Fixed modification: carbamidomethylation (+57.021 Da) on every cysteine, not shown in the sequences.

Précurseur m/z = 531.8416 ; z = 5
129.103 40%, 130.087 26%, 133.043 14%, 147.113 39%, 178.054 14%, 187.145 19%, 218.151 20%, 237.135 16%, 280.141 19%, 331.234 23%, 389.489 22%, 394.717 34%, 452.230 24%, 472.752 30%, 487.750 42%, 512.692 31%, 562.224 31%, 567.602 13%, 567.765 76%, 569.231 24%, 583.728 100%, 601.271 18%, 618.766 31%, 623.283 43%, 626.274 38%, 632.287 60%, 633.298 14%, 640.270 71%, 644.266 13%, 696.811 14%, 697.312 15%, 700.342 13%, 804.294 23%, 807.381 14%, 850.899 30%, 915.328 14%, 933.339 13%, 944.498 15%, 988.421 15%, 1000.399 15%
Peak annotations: 129.10 [y1-H2O] | 130.09 [y1-NH3] | 133.04 [imm(C(cam))] | 147.11 [y1] | 218.15 [y2] | 280.14 [b2] | 331.23 [y3] | 389.49 [b9^3+] | 394.72 [y7^2+] | 452.23 [y8^2+] | 487.75 [y9^2+] | 567.77 [y10^2+] | 583.73 [b9^2+] | 623.28 [y11-H2O^2+] | 632.29 [y11^2+] | 640.27 [b10^2+] | 696.81 [b11^2+] | 697.31 [b5]
Best candidate: (+43.01)-VHKECCHGDLLECADDRADLAK
Chance of being right: 85%
Lower-ranked matches: something unlisted (15%)
Theoretical neutral mass: 2654.1636 Da | Intensity explained: 60% | Backbone bonds with an ion: 12 of 21 | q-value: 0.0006 | Neutral mass: 2654.172 Da | Order taken from the database: V1-H2, K3-C5, C6-D9, D16-D19

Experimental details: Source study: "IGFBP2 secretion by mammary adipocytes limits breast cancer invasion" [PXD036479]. The sample under study is from Homo sapiens. Recorded for this sample: material: conditioned medium; extract: GFP-trap immunoprecipitation after DTBP cross-linking. Enzymatic digestion was performed using trypsin. Recorded with HCD fragmentation (instrument: Q Exactive HF).